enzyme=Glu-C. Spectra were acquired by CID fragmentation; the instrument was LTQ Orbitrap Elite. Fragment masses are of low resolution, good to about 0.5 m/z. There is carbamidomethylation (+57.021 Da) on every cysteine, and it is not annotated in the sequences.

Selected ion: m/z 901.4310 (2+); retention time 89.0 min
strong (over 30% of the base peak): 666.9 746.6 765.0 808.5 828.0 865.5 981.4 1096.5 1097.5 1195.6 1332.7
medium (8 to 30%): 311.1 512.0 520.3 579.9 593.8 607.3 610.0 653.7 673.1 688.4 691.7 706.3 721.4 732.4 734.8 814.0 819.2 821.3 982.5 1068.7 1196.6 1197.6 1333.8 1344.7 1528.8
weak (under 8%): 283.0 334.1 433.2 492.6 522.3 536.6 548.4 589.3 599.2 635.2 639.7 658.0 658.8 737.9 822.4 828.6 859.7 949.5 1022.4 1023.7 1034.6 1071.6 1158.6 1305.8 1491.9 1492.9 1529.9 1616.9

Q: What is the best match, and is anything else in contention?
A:
1) SVSPVHVDGRYFFYE | almost certain

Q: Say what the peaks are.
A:
311.1	y2
981.4	y7
1096.5	y8
1195.6	y9
1332.7	y10
666.9	y10^2
1528.8	y12
765.0	y12^2
808.5	y13^2
607.3	b6
706.3	b7
821.3	b8
1034.6	b10
1344.7	b12
673.1	b12^2
1491.9	b13
746.6	b13^2
828.0	b14^2
658.0	y10-18^2
589.3	b6-18
688.4	b7-18
822.4	b8 iso1
982.5	y7 iso1
1097.5	y8 iso1
1196.6	y9 iso1
1333.8	y10 iso1
1492.9	b13 iso1
1529.9	y12 iso1

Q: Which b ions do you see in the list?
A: b6, b7, b8, b10, b12, b13 and b14.

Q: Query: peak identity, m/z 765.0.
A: mz=765.0; ion=y12^2; description=the last 12 residues (PVHVDGRYFFYE), charge 2+

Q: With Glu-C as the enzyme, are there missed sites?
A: The peptide contains none.